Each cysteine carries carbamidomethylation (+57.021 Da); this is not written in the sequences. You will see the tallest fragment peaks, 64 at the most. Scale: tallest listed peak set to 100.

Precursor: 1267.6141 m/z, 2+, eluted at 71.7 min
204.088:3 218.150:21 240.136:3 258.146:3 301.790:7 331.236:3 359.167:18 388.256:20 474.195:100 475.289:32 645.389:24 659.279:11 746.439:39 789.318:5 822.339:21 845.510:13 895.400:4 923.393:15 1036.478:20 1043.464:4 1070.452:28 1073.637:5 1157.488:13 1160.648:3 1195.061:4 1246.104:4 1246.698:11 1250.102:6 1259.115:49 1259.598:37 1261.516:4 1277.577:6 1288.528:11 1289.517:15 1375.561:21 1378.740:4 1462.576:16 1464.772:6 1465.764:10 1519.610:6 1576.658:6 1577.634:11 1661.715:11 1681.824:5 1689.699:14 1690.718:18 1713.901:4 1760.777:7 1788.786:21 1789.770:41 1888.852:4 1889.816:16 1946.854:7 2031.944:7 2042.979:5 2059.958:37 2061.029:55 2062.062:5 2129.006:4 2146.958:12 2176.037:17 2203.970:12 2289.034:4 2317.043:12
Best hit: RSDDGQYTFSMSSGGLVTGLSGLAK
Assignment confidence: 0.99
Modifications: none | Formula: C107H172N30O39S | Error: +0.7 ppm | Intensity explained: 72% | Backbone bonds with an ion: 19 of 24 | Source protein: Trehalose-6-phosphate synthase (SMACR_06043, A0A8S8ZHB7) | Species: Sordaria macrospora | Measured neutral mass: 2533.214 Da
Ions assigned: 218.150 -> y(2), 240.136 -> internal-VTG-18, 258.146 -> internal-VTG, 331.236 -> y(3), 359.167 -> b(3), 388.256 -> y(4), 474.195 -> b(4), 475.289 -> y(5), 645.389 -> y(7), 659.279 -> b(6), 746.439 -> y(8), 822.339 -> b(7), 845.510 -> y(9), 923.393 -> b(8), 1070.452 -> b(9), 1157.488 -> b(10), 1246.698 -> y(14), 1259.115 -> p-17^2+, 1288.528 -> b(11), 1375.561 -> b(12), 1462.576 -> b(13), 1464.772 -> y(16), 1519.610 -> b(14), 1661.715 -> a(16), 1689.699 -> b(16), 1788.786 -> b(17), 1889.816 -> b(18), 1946.854 -> b(19), 2031.944 -> a(20), 2059.958 -> b(20), 2061.029 -> y(21), 2146.958 -> b(21), 2176.037 -> y(22), 2203.970 -> b(22)

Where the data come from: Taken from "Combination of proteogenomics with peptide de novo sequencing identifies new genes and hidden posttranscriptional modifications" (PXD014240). Biological source: Sordaria macrospora. Sample conditions: strain: R19027 (wild type); genotype: wild type; genome: PRJNA391581; material: mycelium; time: 7 days; medium: BMM liquid medium; method: trypsin digestion, pH 8. Peptides were produced with trypsin as the protease.